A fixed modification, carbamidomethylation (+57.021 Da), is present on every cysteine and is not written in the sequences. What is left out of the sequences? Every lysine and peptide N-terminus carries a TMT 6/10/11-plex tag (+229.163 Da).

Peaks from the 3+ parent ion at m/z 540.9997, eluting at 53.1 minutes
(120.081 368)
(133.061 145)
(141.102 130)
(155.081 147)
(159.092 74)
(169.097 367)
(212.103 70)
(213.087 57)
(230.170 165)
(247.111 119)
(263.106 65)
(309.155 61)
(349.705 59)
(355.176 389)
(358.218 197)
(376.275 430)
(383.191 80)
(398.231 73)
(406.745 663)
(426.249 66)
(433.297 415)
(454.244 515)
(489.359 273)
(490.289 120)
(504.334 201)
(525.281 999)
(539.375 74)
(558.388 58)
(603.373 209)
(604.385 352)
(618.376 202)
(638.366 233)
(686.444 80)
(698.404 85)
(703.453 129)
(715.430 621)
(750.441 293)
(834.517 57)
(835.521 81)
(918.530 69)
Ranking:
1. M[Oxidation]ILFPAVDIK (secure, 99%)
Formula: C71[13C]8H131N13[15N]2O18S | Error: +2.9 ppm | Source protein: 1-(5-phosphoribosyl)-5-[(5-phosphoribosylamino)methylideneamino] imidazole-4-carboxamide isomerase (hisA, A0A6P1ZFK2) | Residues: 1-10 | Residues whose order the peaks leave open: M1-I2, P5-A6
Ions assigned:
- Imm-F, 120.08
- tag ion, 230.17
- y1+, 376.28
- PAVD internal, 383.19
- y2+, 489.36
- b2+, 490.29
- b3-CH4SO+, 539.38
- b3+, 603.37
- y3+, 604.39
- b4-CH4SO+, 686.44
- y4+, 703.45
- b4+, 750.44
- b6+, 918.53

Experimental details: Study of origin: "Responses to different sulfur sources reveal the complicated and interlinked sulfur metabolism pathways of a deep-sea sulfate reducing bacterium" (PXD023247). Taxon: Oceanidesulfovibrio marinus. Proteins were digested with trypsin. Instrument and fragmentation method: Q Exactive Plus, HCD.